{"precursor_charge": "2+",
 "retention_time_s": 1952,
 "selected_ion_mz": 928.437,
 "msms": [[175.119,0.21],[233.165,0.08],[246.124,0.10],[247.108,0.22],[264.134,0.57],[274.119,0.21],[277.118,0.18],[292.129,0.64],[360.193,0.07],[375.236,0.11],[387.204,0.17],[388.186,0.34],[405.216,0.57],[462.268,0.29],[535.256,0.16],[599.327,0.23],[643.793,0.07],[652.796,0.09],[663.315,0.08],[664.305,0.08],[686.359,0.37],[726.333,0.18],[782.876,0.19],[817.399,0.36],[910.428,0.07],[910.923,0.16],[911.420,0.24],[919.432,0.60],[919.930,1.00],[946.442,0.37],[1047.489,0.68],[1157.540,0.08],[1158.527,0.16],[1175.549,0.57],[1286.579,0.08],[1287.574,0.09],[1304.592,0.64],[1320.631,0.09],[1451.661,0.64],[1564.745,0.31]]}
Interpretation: QYLFEQTEMSHSTVR
Confidence in the match: confident
Share of listed intensity explained: 92% | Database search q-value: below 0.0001 | From protein: Flagella biosynthesis regulatory protein FliZ (fliZ, A0A6L9JH51) | Location: 94-108 | Protein's organism: Photorhabdus laumondii | Observed mass: 1854.859 Da | Residues the ladder does not order: Q1-Y2, T13-V14
Identified fragments: y1+ 175.119; y3+ 375.236; y4+ 462.268; y5+ 599.327; y6+ 686.359; y7+ 817.399; y8+ 946.442; y9+ 1047.489; y10+ 1175.549; y11+ 1304.592; y11++ 652.796; y12+ 1451.661; y12++ 726.333; y13+ 1564.745; y13++ 782.876; b2+ 292.129; b3+ 405.216; b7+ 910.428; y10-H2O+ 1157.540; y10-NH3+ 1158.527; y11-H2O+ 1286.579; y11-NH3+ 1287.574; y11-H2O++ 643.793; b2-H2O+ 274.119; b3-H2O+ 387.204; b3-NH3+ 388.186; b4-NH3+ 535.256; b5-H2O+ 663.315; b5-NH3+ 664.305; a2+ 264.134; prec-H2O++ 919.432; prec-NH3++ 919.930; int FE 277.118

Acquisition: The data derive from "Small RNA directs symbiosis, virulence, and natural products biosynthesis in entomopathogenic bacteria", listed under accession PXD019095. Species: Photorhabdus laumondii. Cell pellets lysed in deoxycholate buffer, reduced with TCEP, alkylated with chloroacetamide, trypsin digested, desalted on C18 spin columns; nanoLC C18 30 min gradient on Q Exactive Plus, label-free quantification. For digestion, trypsin was used.